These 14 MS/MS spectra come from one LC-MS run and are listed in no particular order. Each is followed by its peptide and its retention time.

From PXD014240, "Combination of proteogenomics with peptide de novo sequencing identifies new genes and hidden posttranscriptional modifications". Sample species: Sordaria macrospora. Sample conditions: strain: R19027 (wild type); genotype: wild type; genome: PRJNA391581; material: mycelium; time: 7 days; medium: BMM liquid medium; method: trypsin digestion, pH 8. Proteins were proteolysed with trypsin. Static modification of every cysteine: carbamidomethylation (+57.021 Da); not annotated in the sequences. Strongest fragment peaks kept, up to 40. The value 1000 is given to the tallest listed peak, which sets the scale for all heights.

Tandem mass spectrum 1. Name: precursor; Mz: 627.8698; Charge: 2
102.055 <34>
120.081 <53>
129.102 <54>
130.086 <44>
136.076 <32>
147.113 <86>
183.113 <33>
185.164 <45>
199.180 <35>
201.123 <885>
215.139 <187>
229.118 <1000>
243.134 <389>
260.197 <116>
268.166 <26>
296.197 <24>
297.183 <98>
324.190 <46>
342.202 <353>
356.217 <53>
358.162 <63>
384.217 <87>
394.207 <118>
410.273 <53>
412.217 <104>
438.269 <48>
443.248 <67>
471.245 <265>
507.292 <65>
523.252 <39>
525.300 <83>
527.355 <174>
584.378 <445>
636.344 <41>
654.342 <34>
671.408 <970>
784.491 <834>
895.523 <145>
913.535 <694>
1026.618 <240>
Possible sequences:
1. DLLEISGPGLLK (prob. 99%)
Peak annotations: 102.055: imm E; 129.102: y1-H2O; 130.086: y1-NH3; 147.113: y1; 201.123: a2; 215.139: LE-CO internal; 229.118: b2; 243.134: LE internal; 260.197: y2; 268.166: PGL internal; 324.190: b3-H2O; 342.202: b3; 356.217: LLE internal; 443.248: a4; 471.245: b4; 527.355: y5; 584.378: y6; 671.408: y7; 784.491: y8; 895.523: y9-H2O; 913.535: y9; 1026.618: y10
Recorded at 77.6 min

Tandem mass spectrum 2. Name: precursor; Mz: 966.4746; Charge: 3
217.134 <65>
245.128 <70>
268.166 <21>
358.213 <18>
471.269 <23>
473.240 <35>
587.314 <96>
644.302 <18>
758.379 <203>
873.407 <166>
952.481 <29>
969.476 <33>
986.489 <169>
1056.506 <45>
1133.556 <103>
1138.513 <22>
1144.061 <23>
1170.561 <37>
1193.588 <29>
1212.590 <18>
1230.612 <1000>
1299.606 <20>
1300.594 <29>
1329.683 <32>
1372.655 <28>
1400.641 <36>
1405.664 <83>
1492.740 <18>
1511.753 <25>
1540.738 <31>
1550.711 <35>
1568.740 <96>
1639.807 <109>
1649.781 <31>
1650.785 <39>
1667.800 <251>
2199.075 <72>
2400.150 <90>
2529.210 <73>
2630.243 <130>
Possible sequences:
1. GPLTENSPRPGSPDYVPFLDGNPSIDR (prob. 99%)
Peak annotations: 217.134: PF-CO internal; 245.128: PF internal; 268.166: b3; 358.213: PFL internal; 473.240: y4-NH3; 587.314: y5; 644.302: PFLDGN internal; 758.379: y7; 873.407: y8; 952.481: b9; 986.489: y9; 1133.556: y10; 1193.588: b12; 1212.590: y11-H2O; 1230.612: y11; 1329.683: y12; 1405.664: b14; 1492.740: y13; 1540.738: a15; 1550.711: b15-H2O; 1568.740: b15; 1639.807: a16; 1649.781: b16-H2O; 1650.785: b16-NH3; 1667.800: b16; 2199.075: y20; 2400.150: y22; 2529.210: y23; 2630.243: y24
Recorded at 68.2 min

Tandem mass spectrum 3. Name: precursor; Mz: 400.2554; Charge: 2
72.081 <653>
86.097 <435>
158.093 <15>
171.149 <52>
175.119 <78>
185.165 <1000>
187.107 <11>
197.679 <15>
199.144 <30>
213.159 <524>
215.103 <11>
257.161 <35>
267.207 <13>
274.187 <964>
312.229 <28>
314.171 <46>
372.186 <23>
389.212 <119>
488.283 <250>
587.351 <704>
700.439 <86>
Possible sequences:
1. VLVVDVR (prob. 99%)
Peak annotations: 72.081: imm V; 86.097: imm L/I; 158.093: y1-NH3; 171.149: VV-CO internal; 175.119: y1; 185.165: a2; 187.107: VD-CO internal; 199.144: VV internal; 213.159: b2; 215.103: VD internal; 257.161: y2-NH3; 274.187: y2; 312.229: b3; 314.171: VVD internal; 372.186: y3-NH3; 389.212: y3; 488.283: y4; 587.351: y5; 700.439: y6
Recorded at 33.9 min

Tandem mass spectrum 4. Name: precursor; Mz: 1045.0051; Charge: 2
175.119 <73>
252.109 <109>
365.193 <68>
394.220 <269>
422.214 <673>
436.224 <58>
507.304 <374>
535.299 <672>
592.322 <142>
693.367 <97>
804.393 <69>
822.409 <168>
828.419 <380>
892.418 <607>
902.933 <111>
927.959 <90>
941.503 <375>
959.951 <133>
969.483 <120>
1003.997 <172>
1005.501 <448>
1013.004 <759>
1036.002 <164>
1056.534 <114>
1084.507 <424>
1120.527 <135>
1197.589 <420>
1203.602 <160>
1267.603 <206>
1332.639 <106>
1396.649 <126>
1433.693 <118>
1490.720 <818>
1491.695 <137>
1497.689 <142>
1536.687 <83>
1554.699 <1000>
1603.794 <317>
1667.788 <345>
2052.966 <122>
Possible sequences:
1. AVGGHIGTEFDLPSSGIM(+15.99)ER (prob. 99%)
Peak annotations: 175.119: y1; 252.109: GGH internal; 365.193: GGHI internal; 394.220: a5; 422.214: b5; 507.304: a6; 535.299: b6; 592.322: b7; 693.367: b8; 804.393: b9-H2O; 822.409: b9; 828.419: y8-CH4SO; 892.418: y8; 902.933: y16^2; 927.959: y18-CH4SO^2; 941.503: y9-CH4SO; 959.951: y18^2; 969.483: b10; 1005.501: y9; 1013.004: precursor-CH4SO^2; 1036.002: precursor-H2O^2; 1056.534: y10-CH4SO; 1084.507: b11; 1120.527: y10; 1197.589: b12; 1203.602: y11-CH4SO; 1267.603: y11; 1332.639: y12-CH4SO; 1396.649: y12; 1433.693: y13-CH4SO; 1490.720: y14-CH4SO; 1497.689: y13; 1536.687: y14-H2O; 1554.699: y14; 1603.794: y15-CH4SO; 1667.788: y15
Recorded at 50.8 min

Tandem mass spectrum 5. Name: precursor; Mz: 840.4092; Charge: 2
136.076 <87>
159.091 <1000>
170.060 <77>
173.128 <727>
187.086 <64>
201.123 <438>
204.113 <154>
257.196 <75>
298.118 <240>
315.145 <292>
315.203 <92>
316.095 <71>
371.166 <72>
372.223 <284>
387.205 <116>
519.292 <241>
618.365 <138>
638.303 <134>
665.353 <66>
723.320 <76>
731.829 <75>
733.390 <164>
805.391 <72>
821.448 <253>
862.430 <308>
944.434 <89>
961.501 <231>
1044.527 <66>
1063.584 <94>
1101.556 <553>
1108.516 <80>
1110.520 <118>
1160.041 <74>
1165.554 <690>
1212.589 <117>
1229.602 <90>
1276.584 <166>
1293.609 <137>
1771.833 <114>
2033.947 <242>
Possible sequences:
1. SLWQGM(+15.99)VEDVFGPAK (prob. 99%)
Peak annotations: 159.091: imm W; 173.128: a2; 201.123: b2; 315.145: WQ internal; 315.203: y3; 372.223: y4; 387.205: b3; 519.292: y5; 618.365: y6; 638.303: y12-H2O^2; 731.829: y13-NH3^2; 733.390: y7; 862.430: y8; 961.501: y9; 1101.556: y11-CH4SO; 1165.554: y11; 1276.584: y12-NH3; 1293.609: y12
Recorded at 68.8 min

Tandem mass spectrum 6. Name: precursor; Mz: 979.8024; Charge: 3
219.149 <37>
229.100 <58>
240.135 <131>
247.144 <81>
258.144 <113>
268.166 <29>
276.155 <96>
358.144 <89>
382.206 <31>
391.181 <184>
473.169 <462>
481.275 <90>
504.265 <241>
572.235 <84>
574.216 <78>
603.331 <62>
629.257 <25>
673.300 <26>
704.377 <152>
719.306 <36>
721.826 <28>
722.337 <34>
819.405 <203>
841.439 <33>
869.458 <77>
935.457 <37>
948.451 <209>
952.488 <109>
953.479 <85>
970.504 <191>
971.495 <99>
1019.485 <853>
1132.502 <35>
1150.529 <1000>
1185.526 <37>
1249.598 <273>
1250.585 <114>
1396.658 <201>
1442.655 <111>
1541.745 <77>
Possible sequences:
1. EKPVANVMTPMEDVFVMAEDTVLDEK (prob. 99%)
Peak annotations: 219.149: VF-CO internal; 229.100: PM internal; 240.135: b2-H2O; 247.144: VF internal; 258.144: b2; 268.166: PVA internal; 276.155: y2; 358.144: PME internal; 382.206: PVAN internal; 391.181: y3; 473.169: PMED internal; 481.275: PVANV internal; 504.265: y4; 572.235: PMEDV internal; 603.331: y5; 704.377: y6; 719.306: PMEDVF internal; 721.826: b13^2; 819.405: y7; 869.458: b8; 948.451: y8; 952.488: b9-H2O; 953.479: b9-NH3; 970.504: b9; 1019.485: y9; 1132.502: y10-H2O; 1150.529: y10; 1249.598: y11; 1396.658: y12; 1442.655: b13; 1541.745: b14
Recorded at 104.8 min

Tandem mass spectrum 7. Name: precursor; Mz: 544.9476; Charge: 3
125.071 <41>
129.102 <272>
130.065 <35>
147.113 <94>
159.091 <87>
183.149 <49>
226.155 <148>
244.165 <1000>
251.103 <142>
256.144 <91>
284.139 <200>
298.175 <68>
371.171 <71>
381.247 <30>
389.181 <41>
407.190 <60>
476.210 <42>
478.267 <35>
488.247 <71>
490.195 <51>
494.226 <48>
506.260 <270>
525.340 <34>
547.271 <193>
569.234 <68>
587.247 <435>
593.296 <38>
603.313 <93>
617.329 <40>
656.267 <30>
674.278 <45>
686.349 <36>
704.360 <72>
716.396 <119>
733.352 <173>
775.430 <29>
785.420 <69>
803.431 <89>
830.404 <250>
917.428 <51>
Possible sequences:
1. DYKVPLSPWSTDPK (prob. 99%)
Peak annotations: 129.102: y1-H2O; 147.113: y1; 159.091: imm W; 226.155: y2-H2O; 244.165: y2; 251.103: a2; 256.144: PW-CO internal; 284.139: PW internal; 298.175: PLS internal; 371.171: SPW internal; 389.181: b3-H2O; 407.190: b3; 478.267: a4; 488.247: b4-H2O; 490.195: WSTD internal; 506.260: b4; 547.271: y5; 587.247: PWSTD internal; 603.313: b5; 716.396: b6; 733.352: y6; 775.430: a7; 785.420: b7-H2O; 803.431: b7; 830.404: y7; 917.428: y8
Recorded at 55.6 min

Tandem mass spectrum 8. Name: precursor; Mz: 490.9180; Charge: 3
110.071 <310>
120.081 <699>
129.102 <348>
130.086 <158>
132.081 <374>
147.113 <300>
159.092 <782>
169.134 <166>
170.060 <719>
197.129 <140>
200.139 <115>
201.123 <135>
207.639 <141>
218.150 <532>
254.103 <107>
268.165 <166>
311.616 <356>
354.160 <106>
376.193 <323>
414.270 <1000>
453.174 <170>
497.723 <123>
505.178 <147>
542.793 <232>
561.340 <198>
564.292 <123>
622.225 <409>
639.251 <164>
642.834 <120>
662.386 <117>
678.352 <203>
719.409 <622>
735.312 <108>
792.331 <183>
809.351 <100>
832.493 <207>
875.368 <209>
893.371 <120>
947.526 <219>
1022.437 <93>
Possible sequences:
1. WAEHDLGTFPVAK (prob. 99%)
Peak annotations: 110.071: imm H; 120.081: imm F; 129.102: y1-H2O; 130.086: y1-NH3; 147.113: y1; 159.092: imm W; 169.134: PV-CO internal; 197.129: PV internal; 200.139: y2-H2O; 201.123: y2-NH3; 207.639: y4^2; 218.150: y2; 268.165: PVA internal; 414.270: y4; 453.174: AEHD internal; 542.793: y10^2; 561.340: y5; 639.251: b5; 642.834: y12^2; 662.386: y6; 719.409: y7; 809.351: b7; 832.493: y8; 947.526: y9
Recorded at 46.3 min

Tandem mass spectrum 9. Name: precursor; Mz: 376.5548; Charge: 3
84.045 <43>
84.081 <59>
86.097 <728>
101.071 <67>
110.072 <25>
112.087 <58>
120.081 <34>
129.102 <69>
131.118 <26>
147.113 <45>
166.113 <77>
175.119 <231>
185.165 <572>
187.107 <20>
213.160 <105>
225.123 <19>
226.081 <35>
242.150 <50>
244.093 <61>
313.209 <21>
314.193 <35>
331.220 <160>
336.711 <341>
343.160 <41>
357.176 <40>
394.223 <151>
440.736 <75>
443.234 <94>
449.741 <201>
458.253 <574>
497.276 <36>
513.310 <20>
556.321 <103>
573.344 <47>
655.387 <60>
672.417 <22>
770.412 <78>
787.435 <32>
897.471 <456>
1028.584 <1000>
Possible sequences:
1. VLQDVIERR (prob. 99%)
Peak annotations: 84.045: imm E-H2O; 86.097: imm L/I; 101.071: imm Q; 112.087: imm R-NH3; 166.113: y2^2; 175.119: y1; 185.165: a2; 213.160: b2; 242.150: LQ internal; 244.093: QD internal; 313.209: y2-H2O; 314.193: y2-NH3; 331.220: y2; 336.711: y5^2; 343.160: QDV internal; 357.176: LQD internal; 394.223: y6^2; 443.234: y3-NH3; 449.741: y7-NH3^2; 458.253: y7^2; 556.321: y4-NH3; 573.344: y4; 655.387: y5-NH3; 672.417: y5; 770.412: y6-NH3; 787.435: y6; 1028.584: y8
Recorded at 23.4 min

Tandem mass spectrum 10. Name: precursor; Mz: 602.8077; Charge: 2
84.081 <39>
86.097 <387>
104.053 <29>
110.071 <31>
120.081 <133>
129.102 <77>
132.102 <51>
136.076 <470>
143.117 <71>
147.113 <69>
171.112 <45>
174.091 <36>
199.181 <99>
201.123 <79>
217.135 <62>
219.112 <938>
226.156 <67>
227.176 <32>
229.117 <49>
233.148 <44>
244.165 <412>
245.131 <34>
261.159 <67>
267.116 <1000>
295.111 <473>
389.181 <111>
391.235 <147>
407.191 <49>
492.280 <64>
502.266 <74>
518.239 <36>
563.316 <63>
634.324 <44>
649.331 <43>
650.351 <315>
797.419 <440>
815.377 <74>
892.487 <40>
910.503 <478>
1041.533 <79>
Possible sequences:
1. YMLFSATFPK (prob. 99%)
Peak annotations: 84.081: imm K-NH3; 86.097: imm L/I; 104.053: imm M; 120.081: imm F; 129.102: y1-H2O; 136.076: imm Y; 147.113: y1; 217.135: ML-CO internal; 226.156: y2-H2O; 244.165: y2; 245.131: ML internal; 261.159: LF internal; 267.116: a2; 295.111: b2; 391.235: y3; 407.191: FSAT internal; 492.280: y4; 563.316: y5; 650.351: y6; 797.419: y7; 892.487: y8-H2O; 910.503: y8; 1041.533: y9
Recorded at 67.4 min

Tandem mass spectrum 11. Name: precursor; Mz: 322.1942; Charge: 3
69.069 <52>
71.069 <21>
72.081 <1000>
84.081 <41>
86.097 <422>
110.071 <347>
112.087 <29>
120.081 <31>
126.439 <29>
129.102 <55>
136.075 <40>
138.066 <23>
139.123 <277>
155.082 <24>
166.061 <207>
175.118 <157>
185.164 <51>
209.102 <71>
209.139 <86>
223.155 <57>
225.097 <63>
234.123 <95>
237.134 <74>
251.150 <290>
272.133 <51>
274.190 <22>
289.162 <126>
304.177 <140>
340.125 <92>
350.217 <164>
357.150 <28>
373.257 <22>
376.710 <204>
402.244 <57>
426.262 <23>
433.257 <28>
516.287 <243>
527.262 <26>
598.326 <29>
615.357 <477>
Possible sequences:
1. VIHVNLNR (prob. 99%)
Peak annotations: 72.081: imm V; 86.097: imm L/I; 110.071: imm H; 112.087: imm R-NH3; 175.118: y1; 185.164: a2; 209.139: HV-CO internal; 223.155: IH-CO internal; 237.134: HV internal; 251.150: IH internal; 272.133: y2-NH3; 289.162: y2; 350.217: b3; 376.710: y6^2; 402.244: y3; 433.257: y7^2; 516.287: y4; 598.326: y5-NH3; 615.357: y5
Recorded at 16.6 min

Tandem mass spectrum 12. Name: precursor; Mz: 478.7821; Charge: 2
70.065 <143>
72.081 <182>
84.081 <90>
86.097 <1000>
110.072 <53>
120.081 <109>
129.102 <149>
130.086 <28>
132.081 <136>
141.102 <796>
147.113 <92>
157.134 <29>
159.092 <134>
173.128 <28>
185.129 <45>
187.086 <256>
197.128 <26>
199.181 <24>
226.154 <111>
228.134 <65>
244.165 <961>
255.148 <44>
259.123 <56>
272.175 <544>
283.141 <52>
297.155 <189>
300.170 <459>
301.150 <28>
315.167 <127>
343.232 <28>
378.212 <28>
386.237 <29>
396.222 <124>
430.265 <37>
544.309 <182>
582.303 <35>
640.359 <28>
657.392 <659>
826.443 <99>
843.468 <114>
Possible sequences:
1. LWINSVPK (prob. 99%)
Peak annotations: 70.065: imm P; 72.081: imm V; 84.081: imm K-NH3; 86.097: imm L/I; 129.102: y1-H2O; 130.086: y1-NH3; 147.113: y1; 159.092: imm W; 197.128: VP internal; 226.154: y2-H2O; 228.134: IN internal; 244.165: y2; 272.175: a2; 283.141: NSV-H2O internal; 297.155: INS-H2O internal; 300.170: b2; 301.150: NSV internal; 315.167: INS internal; 343.232: y3; 430.265: y4; 544.309: y5; 640.359: y6-NH3; 657.392: y6; 826.443: y7-NH3; 843.468: y7
Recorded at 45.0 min

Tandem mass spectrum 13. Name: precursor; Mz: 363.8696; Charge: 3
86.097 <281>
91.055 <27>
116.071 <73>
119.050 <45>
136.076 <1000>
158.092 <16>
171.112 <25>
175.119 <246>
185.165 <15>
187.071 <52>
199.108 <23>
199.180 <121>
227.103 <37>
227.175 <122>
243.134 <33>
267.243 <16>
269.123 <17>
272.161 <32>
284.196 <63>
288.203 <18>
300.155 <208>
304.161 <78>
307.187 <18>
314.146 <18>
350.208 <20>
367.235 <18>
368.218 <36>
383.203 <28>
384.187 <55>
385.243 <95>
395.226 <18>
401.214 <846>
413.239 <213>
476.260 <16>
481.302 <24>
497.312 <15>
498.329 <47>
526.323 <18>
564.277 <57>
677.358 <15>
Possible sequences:
1. LLGEIYPER (prob. 99%)
Peak annotations: 86.097: imm L/I; 136.076: imm Y; 158.092: y1-NH3; 171.112: LG internal; 175.119: y1; 187.071: GE internal; 199.108: PE-CO internal; 199.180: a2; 227.103: PE internal; 227.175: b2; 243.134: EI internal; 284.196: b3; 300.155: LGE internal; 304.161: y2; 383.203: y3-H2O; 384.187: y3-NH3; 385.243: a4; 395.226: b4-H2O; 401.214: y3; 413.239: b4; 498.329: a5; 526.323: b5; 564.277: y4; 677.358: y5
Recorded at 44.1 min

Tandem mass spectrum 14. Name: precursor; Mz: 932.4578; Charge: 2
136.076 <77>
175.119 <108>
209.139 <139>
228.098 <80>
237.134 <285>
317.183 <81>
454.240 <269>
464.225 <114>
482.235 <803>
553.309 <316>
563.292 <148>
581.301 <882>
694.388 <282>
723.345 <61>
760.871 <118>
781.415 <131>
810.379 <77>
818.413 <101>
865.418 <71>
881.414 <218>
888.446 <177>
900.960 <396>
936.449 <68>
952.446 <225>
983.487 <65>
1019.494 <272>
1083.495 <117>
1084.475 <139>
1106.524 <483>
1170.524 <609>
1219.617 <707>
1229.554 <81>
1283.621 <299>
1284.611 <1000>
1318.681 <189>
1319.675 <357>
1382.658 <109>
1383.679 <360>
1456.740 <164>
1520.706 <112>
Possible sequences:
1. STGVHVLSMAASGSSGM(+15.99)LR (prob. 99%)
Peak annotations: 175.119: y1; 209.139: VH-CO internal; 228.098: b3-H2O; 237.134: VH internal; 454.240: a5; 464.225: b5-H2O; 482.235: b5; 553.309: a6; 563.292: b6-H2O; 581.301: b6; 694.388: b7; 723.345: y7; 781.415: b8; 810.379: y8; 881.414: y9; 952.446: y10; 983.487: b10; 1019.494: y11-CH4SO; 1083.495: y11; 1106.524: y12-CH4SO; 1170.524: y12; 1219.617: y13-CH4SO; 1283.621: y13; 1318.681: y14-CH4SO; 1382.658: y14
Recorded at 38.3 min